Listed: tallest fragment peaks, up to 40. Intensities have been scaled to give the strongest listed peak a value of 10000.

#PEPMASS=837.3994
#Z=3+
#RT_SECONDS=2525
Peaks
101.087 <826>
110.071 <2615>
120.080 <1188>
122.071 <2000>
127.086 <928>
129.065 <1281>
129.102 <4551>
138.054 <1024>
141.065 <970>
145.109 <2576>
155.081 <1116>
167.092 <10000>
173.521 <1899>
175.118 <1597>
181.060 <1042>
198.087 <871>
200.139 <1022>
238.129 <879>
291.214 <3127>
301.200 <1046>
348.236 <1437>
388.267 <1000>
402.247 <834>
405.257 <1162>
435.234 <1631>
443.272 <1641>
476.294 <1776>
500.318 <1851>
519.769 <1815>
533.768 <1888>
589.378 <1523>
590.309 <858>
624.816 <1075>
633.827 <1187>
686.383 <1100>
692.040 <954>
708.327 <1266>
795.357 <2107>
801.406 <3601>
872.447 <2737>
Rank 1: [iTRAQ4plex]-LLEGEDAH[Carbamidomethyl]LSSSQFSSGSQSSR, probability 0.40
Neutral mass: 2509.176 Da
Assigned peaks: y1 175.12; y7 708.33; y8 795.36; b3 500.32; b5 686.38; b6 801.41; b7 872.45; b8(2+) 533.77; b9(2+) 590.31; b10(2+) 633.83; b10-H2O(2+) 624.82; Imm-H 110.07; Imm-F 120.08; whole tag 145.11

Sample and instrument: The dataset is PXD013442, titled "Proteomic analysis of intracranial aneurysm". Biological source: Homo sapiens. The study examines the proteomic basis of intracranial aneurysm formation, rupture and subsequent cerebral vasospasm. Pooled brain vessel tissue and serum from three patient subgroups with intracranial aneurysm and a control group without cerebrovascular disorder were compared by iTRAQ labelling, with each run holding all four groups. Proteins were subjected to digestion with trypsin. Instrument: LTQ Orbitrap; fragmentation: HCD.